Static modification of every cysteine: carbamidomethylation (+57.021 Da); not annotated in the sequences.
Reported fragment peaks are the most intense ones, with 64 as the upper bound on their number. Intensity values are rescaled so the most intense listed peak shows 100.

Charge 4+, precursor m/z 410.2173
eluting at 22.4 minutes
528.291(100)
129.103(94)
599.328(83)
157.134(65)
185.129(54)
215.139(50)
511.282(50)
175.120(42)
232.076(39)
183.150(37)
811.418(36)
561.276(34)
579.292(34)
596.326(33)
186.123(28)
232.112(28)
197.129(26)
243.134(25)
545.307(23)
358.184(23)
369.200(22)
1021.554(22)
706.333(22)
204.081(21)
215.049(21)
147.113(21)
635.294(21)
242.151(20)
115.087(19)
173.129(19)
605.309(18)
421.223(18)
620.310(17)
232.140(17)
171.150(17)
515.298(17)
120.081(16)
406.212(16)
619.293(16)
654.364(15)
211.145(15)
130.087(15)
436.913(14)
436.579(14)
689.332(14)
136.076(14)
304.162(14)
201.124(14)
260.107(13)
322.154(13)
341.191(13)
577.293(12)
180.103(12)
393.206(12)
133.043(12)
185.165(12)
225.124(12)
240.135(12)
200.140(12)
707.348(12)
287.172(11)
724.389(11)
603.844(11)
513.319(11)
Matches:
- ACVTGKPISQGGIHGR, probability 99%
Modified residues: only the fixed ones; Precursor error: -4.1 ppm; Matched intensity: 25%; Backbone bonds with an ion: 10 of 15; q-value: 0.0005; Measured neutral mass: 1636.840 Da; Specificity: one end was not made by the enzyme
Peak annotations:
133.043	imm(C(cam))
175.120	y1
204.081	a2
232.076	b2
232.140	y2
287.172	TGK internal
341.191	y10 3+
369.200	y3
406.212	y8 2+
436.579	y13 3+
436.913	y13 3+ isotope
511.282	y10 2+
596.326	y6
603.844	y12 2+
654.364	y13 2+
724.389	y7
811.418	y8
1021.554	y10

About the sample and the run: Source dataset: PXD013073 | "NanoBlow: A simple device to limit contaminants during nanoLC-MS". Sampled organism(s): Mus musculus. Sample details: material: brain tryptic digest; dose: 100 ng peptide injected. Peptides were produced with trypsin as the protease. Mass spectrometer Q Exactive, fragmentation HCD.